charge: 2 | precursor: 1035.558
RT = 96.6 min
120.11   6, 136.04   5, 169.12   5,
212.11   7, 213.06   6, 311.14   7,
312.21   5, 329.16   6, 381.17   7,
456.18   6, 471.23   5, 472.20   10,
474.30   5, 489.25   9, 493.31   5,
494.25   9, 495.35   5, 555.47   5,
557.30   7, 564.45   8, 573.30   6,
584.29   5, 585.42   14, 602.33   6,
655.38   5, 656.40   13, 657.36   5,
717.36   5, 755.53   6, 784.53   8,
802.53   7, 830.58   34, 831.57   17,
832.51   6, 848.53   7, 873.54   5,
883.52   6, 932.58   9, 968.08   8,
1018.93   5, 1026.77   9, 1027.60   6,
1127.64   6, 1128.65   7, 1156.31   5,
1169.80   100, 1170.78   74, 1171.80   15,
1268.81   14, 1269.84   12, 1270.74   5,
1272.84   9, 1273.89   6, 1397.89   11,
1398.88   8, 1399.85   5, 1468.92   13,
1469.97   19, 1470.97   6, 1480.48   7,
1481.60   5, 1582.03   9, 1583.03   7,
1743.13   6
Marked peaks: y7 830.58, y10 +PLE 1169.80, y11 +V 1268.81, y12 +E 1397.89, y13 +A 1468.92, y14 +I 1582.03, b3 +QTV 329.16, b4 +C[Carbamidomethyl] 489.25, b5 +I 602.33, b7 +AE 802.53, b2-18 212.11, b3-18 311.14, b4-18 471.23, b4-17 472.20, b5-18 584.29, b6-18 655.38, b6-17 656.40, b7-18 784.53, b8-18 883.52, a8 873.54, b5-17 or y10^2+ 585.42, p-18^2+ 1026.77, imm F 120.11, b6-17 iso1 657.36, y7 iso1 831.57, y10 iso1 1170.78, y11 iso1 1269.84, y12 iso1 1398.88, y14 iso1 1583.03
Sequence: QTVC[Carbamidomethyl]IAEVPLEPGQLIFR
Estimated confidence: good
PTMs: carbamidomethylation on C4
Molecular formula: C93H152N24O27S
Calculated monoisotopic mass: 2069.0979 Da
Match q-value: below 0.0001
Source protein: Histone lysine methyltransferase, SET, putative (TGME49_292170, S8F0I2)
Position in protein: 323-340
Taxon: Toxoplasma gondii
Neutral mass: 2069.101 Da
Stretches of unproven order: Q1-V3, P9-E11, P12-R18

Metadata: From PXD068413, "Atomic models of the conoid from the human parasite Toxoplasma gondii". The biological source of the sample is Toxoplasma gondii. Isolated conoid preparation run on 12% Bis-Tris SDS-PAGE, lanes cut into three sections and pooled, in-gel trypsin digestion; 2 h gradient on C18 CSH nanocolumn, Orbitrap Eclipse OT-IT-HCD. The peptides result from digestion with trypsin. MS instrument: Orbitrap Eclipse. Fragment tolerance: 0.5 m/z.